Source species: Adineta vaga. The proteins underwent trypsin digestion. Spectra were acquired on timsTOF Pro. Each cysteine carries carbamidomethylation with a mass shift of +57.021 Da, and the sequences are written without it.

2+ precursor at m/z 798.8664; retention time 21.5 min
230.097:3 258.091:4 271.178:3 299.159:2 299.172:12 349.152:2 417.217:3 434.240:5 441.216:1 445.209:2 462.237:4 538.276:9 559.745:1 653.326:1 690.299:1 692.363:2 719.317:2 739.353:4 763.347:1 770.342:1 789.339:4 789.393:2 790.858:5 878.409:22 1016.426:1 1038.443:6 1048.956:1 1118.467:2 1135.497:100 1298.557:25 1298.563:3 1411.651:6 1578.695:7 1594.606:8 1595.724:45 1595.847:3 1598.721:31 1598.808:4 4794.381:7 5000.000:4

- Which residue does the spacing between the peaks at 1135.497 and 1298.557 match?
  gap=163.060; residue=tyrosine (Y); residue mass=163.063

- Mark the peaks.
  - 441.216: y3 +HER
- 538.276: y4 +P
- 878.409: y7 +PEN
- 1038.443: y8 +C
- 1135.497: y9 +P
- 1298.557: y10 +Y
- 1411.651: y11 +I
- 763.347: y12 2+ +N
- 299.172: b3 +ANI
- 462.237: b4 +Y
- 719.317: b6 +PC
- 1118.467: y9-NH3
- 559.745: y9-NH3 2+
- 445.209: b4-NH3
- 271.178: a3
- 434.240: a4
- 230.097: internal-PC-CO
- 258.091: internal-PC

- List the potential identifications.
  ANIYPCPENPHER 99%

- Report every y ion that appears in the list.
  y3, y4, y7, y8, y9, y10, y11 and y12.

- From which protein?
  V-type proton ATPase subunit a (EDS130_LOCUS13761, A0A814F717, Adineta ricciae), residues 259 to 271 (not unique: other genes encoding it, 11).

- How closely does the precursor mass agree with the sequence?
  We calculate m/z 798.8648, so the error is +2.0 ppm.